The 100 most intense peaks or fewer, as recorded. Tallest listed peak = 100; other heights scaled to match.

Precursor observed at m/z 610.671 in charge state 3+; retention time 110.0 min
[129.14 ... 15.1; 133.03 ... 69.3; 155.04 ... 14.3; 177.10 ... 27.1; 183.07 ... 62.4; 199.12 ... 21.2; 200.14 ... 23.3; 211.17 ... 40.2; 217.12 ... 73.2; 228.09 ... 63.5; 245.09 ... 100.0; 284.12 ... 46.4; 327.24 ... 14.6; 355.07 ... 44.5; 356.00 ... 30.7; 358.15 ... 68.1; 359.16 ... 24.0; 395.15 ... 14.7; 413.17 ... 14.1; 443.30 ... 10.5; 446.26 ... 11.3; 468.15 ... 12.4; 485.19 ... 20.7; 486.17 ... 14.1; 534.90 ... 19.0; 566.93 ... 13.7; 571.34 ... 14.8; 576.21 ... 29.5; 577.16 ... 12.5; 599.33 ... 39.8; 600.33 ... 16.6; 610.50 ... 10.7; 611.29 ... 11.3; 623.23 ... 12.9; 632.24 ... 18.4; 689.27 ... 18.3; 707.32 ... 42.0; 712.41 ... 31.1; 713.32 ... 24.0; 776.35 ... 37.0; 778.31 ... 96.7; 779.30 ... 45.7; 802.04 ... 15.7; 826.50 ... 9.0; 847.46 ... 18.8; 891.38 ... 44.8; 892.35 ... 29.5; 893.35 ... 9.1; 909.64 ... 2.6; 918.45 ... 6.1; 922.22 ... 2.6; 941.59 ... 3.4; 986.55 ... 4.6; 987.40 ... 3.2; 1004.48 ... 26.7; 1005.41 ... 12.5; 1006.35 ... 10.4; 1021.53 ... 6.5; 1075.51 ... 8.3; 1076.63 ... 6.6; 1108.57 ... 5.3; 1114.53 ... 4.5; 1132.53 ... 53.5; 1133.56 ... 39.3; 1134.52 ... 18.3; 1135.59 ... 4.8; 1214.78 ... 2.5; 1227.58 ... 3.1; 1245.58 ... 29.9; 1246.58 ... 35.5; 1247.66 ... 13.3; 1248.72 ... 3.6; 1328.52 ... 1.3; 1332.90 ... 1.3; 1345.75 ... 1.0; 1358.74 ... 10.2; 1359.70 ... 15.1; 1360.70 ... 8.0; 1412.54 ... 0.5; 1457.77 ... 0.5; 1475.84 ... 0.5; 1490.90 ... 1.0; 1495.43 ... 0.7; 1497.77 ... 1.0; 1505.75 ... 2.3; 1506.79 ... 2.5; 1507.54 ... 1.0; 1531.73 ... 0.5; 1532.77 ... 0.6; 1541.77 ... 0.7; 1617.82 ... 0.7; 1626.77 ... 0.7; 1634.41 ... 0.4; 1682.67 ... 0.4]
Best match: LNPFILGALIAMYEHK
ID confidence: 99%
Molecular formula: C87H136N20O21S; Bond coverage: 13 of 15; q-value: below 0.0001; Order taken from the database: L1-N2, H15-K16
Peak identities:
y2: 284.12
y3: 413.17
y4: 576.21
y5: 707.32
y6: 778.31
y7: 891.38
y7²⁺: 446.26
y8: 1004.48
y9: 1075.51
y10: 1132.53
y10²⁺: 566.93
y11: 1245.58
y11²⁺: 623.23
y12: 1358.74
y13: 1505.75
y14²⁺: 802.04
y14³⁺: 534.90
b2: 228.09
b8: 826.50
y1-H2O: 129.14
y3-H2O: 395.15
y5-H2O: 689.27
y8-H2O: 986.55
y10-H2O: 1114.53
y11-H2O: 1227.58
a2: 200.14
y4+i: 577.16
y6+i: 779.30
y7+i: 892.35
y8-H2O+i: 987.40
y8+i: 1005.41
y9+i: 1076.63
y10+i: 1133.56
y13+i: 1506.79

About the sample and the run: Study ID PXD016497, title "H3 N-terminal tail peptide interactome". The specimen is from Xenopus laevis. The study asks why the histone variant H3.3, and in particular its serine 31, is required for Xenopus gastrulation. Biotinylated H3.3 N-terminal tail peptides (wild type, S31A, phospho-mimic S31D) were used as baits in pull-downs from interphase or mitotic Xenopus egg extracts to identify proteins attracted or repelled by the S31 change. Recorded for this sample: material: egg extract; extract: biotinylated H3.3 N-terminal tail peptide pull-down, streptavidin beads. Proteolysis was carried out with trypsin. Which instrument and fragmentation? Orbitrap Fusion and HCD. Fragments were measured at unit resolution, so match them within 0.5 m/z.